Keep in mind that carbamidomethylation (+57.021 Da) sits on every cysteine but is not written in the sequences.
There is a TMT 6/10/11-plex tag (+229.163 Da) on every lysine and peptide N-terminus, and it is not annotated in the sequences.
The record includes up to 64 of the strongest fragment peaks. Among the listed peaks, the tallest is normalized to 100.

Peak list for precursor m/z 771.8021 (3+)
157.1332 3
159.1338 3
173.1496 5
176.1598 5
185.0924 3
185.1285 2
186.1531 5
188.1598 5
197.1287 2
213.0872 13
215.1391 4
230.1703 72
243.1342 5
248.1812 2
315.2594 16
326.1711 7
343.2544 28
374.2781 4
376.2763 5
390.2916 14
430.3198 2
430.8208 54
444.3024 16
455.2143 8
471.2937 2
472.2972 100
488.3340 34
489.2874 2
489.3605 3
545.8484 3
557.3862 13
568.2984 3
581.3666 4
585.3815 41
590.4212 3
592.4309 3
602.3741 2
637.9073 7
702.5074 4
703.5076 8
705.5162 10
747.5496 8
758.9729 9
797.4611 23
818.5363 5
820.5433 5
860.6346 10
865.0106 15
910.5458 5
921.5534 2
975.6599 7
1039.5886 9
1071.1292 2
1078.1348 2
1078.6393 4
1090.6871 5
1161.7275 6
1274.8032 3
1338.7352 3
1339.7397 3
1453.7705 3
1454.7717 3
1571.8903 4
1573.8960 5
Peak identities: no assignments
Peptide call: unidentified
Neutral mass: 2312.384 Da

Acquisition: organism=Mus musculus. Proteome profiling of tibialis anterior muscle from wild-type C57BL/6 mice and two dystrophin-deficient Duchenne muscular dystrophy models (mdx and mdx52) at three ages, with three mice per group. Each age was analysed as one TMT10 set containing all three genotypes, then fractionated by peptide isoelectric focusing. Enzyme: trypsin. Instrument: Q Exactive; fragmentation: HCD.